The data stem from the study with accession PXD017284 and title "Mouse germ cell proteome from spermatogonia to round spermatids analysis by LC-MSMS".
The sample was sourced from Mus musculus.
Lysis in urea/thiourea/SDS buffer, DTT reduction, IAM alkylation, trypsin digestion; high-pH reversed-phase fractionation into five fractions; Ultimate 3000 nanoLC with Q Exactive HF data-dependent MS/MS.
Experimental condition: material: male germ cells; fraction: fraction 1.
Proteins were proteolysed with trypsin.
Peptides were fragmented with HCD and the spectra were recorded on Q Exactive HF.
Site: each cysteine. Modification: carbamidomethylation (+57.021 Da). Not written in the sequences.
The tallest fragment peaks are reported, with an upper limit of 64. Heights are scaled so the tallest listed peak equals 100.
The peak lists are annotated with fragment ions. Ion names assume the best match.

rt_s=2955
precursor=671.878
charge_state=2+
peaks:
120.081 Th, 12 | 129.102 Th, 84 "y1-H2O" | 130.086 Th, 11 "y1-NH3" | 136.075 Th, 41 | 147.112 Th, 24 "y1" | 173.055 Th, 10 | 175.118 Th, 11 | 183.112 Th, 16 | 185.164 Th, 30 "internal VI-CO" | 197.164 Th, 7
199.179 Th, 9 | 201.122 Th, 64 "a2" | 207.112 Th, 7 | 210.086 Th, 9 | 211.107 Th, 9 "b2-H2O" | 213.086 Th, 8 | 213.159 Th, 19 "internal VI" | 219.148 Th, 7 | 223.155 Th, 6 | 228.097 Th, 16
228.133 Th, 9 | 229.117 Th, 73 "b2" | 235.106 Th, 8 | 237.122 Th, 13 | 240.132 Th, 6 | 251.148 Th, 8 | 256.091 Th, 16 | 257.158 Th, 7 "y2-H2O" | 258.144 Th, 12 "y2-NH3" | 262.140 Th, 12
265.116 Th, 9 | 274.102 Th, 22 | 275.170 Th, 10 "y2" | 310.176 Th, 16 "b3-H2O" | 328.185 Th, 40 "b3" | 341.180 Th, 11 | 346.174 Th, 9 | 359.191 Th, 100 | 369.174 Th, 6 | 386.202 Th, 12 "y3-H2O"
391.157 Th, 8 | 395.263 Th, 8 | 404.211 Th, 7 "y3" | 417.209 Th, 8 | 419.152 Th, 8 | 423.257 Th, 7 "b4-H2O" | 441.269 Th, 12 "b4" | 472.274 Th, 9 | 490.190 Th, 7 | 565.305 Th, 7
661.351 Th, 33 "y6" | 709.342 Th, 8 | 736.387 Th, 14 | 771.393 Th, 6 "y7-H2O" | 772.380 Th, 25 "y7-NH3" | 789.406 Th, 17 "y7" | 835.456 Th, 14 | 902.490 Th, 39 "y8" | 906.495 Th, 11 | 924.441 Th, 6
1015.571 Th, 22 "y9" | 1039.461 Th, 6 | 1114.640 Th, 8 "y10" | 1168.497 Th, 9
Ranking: {"EVVIIQGSLEQK": "99%"}
Explained intensity: 53%
Cleavages seen: 8 of 11
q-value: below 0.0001
Protein: Structural maintenance of chromosomes protein 1B (Smc1b, Q920F6)
Position in protein: 911-922
Observed mass: 1341.741 Da